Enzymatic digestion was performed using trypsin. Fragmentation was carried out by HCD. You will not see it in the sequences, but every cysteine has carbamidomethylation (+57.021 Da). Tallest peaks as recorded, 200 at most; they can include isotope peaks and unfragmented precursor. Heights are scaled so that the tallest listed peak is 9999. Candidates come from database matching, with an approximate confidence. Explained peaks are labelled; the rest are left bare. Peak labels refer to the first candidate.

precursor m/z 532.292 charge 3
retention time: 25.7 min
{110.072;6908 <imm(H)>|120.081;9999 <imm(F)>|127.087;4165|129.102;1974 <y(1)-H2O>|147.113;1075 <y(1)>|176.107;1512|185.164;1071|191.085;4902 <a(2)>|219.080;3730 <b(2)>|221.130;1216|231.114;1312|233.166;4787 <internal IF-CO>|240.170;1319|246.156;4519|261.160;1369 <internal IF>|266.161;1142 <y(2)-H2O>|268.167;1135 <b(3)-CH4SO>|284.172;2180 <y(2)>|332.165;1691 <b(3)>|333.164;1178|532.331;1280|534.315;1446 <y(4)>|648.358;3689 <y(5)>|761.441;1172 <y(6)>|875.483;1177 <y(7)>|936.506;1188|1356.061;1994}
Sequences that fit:
1. M[+15.9949]AIFIQNINHLHK: 0.99
Modified residues: oxidation on M1
Formula: C72H115N21O18S
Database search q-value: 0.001
Organism: Bacillus subtilis
Measured neutral mass: 1593.854 Da
Stretches of unproven order: M1-A2, F4-Q6, H10-L11